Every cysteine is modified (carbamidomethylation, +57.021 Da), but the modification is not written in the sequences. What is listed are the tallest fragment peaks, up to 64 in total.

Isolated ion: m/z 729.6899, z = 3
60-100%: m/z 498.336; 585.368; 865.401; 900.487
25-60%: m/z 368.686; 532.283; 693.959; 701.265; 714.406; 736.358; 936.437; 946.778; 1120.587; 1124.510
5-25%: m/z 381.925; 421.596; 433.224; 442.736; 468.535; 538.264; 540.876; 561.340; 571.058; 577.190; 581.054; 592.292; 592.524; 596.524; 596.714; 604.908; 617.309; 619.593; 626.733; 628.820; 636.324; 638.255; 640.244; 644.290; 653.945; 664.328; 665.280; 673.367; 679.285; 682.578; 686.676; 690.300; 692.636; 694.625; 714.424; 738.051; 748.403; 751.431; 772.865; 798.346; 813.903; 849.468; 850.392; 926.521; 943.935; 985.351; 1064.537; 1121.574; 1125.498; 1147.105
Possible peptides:
1. AHDILDAEAMGYWESPLLR (prob. 99%)
Modifications: none
Chemical formula: C98H147N25O30S
Error: +0.6 ppm
Matched intensity: 39%
Backbone bonds with an ion: 9 of 18
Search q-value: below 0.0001
Protein match: Aminotransferase (CCNA_02539, A0A0H3CCD5)
Identified fragments: 900.487 [y7]; 585.368 [y5]; 498.336 [y4]; 865.401 [b8]; 936.437 [b9]; 714.406 [y6]; 1124.510 [b11]; 368.686 [b7(2+)]; 532.283 [y8(2+)]; 1120.587 [y9]; 736.358 [b7]; 644.290 [b12(2+)]; 617.309 [y10-H2O(2+)]

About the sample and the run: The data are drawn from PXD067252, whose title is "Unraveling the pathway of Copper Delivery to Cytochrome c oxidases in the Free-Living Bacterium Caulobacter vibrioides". The sample analysed here came from Caulobacter vibrioides NA1000. The sample: strain: NA1000; material: whole cells. Enzyme used for proteolysis: trypsin. These spectra were measured on timsTOF Pro.